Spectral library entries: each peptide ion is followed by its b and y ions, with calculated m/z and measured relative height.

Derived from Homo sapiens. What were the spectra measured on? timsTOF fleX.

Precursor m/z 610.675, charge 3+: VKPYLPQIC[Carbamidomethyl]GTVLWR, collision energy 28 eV
891.451;17 <y7+>
939.566;29 <b8+>
1004.535;100 <y8+>
1099.597;45 <b9+>
1132.593;42 <y9+>

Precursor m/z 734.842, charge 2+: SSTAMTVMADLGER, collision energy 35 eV
589.294;6 <y5+>
880.390;45 <b9+>
890.440;32 <y8+>
991.488;100 <y9+>
995.417;14 <b10+>
1122.528;22 <y10+>

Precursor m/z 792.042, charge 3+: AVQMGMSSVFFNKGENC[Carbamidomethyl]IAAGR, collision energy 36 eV
705.306;34 <b7+>
791.893;23 <y14++>
792.338;66 <b8+>
878.925;38 <y16++>
891.406;21 <b9+>
944.413;46 <b17++>
944.446;51 <y17++>
947.436;37 <y9+>
972.956;100 <y18++>
1000.955;45 <b18++>
1038.475;24 <b10+>
1038.477;45 <y19++>
1075.531;13 <y10+>
1102.506;30 <y20++>
1152.040;18 <y21++>

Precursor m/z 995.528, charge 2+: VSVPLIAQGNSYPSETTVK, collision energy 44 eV
924.467;100 <y8+>
979.557;49 <b10+>
1011.499;45 <y9+>
1125.542;17 <y10+>
1182.564;63 <y11+>

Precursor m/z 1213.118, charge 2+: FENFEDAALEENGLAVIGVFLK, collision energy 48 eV
538.230;100 <b4+>
667.272;56 <b5+>
846.545;49 <y8+>
924.373;62 <b8+>
959.629;67 <y9+>
1016.650;49 <y10+>
1037.457;62 <b9+>
1130.693;98 <y11+>

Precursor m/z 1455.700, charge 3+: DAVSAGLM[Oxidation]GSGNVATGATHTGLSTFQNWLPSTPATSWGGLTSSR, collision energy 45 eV
950.469;52 <y9+>
1023.506;95 <y19++>
1175.536;86 <b13+>
1246.573;45 <b14+>
1595.781;100 <y31++>

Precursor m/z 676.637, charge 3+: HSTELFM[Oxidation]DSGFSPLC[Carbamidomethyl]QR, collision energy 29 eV
862.376;48 <b7+>
863.366;100 <b15++>
907.445;71 <y7+>
964.467;51 <y8+>
977.403;39 <b8+>
1051.499;74 <y9+>
1064.435;53 <b9+>
1121.457;14 <b10+>
1166.526;63 <y10+>

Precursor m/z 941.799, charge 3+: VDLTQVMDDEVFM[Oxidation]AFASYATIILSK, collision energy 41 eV
787.402;19 <b7+>
902.429;21 <b8+>
908.545;18 <y8+>
995.577;100 <y9+>
1017.456;12 <b9+>
1018.998;16 <y18++>
1066.614;25 <y10+>
1084.518;16 <y19++>
1146.498;6 <b10+>
1213.683;31 <y11+>
1245.567;12 <b11+>
1248.605;10 <y22++>